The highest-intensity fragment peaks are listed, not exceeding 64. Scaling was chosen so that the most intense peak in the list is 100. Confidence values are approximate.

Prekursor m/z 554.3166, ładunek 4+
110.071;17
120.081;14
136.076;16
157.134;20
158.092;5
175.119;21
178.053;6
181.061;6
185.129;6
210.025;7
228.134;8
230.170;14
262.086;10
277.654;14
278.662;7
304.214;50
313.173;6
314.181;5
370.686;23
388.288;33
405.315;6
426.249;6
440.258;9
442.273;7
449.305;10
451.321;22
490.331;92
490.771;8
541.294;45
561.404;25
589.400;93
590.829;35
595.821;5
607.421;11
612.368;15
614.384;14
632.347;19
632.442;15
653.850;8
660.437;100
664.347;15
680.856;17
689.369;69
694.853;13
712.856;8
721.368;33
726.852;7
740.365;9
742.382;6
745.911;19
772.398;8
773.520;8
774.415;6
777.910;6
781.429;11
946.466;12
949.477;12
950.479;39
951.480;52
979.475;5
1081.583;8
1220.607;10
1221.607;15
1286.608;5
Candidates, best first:
1) K(tmtpro)GVAINM(ox)VTEEDK(tmtpro)R (0.99)
Modified residues: a TMTpro tag on K1, oxidation on M7 and a TMTpro tag on K13
Chemical formula: C82[13C]14H166N22[15N]4O30S
Explained intensity: 60%
Bond coverage: 11 of 13
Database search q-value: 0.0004
Protein: Eukaryotic initiation factor 4A-I (Eif4a1, P60843)
Position in protein: 369-382
Neutral mass: 2213.237 Da
Ions assigned: 660.44 b4; 589.40 b3; 490.33 b2; 689.37 y9-CH4SO++; 304.21 y2++; 541.29 y6++; 590.83 y7++; 721.37 y9++; 561.40 a3; 175.12 y1; 157.13 internal AI-CO; 632.35 y8-CH4SO++; 745.91 y10-CH4SO++; 632.44 a4; 664.35 y8++; 607.42 y2; 262.09 internal NM(ox); 712.86 y9-NH3++; 773.52 b5; 490.77 y5++; 1081.58 y6; 228.13 internal IN; 405.32 a1; 426.25 y4++; 185.13 internal AI; 777.91 y10++; 158.09 y1-NH3

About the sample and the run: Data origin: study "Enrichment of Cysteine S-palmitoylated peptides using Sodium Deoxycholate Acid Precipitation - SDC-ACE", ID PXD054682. The study covers Acyrthosiphon pisum and Mus musculus. Recorded for this sample: material: tissue membrane protein fraction (pooled TMT mix of six tissues); tmt channels: kidney, heart, brain, liver, brown adipose tissue, white adipose tissue (2 replicates each), tissue mixture; extract: SDC-ACE enriched de-palmitoylated peptides; method: TMTpro labelling, high pH RP fractionation, Orbitrap Exploris 480, HCD; fraction: high pH fraction 05. The enzyme used for digestion was trypsin. Fragmentation by HCD.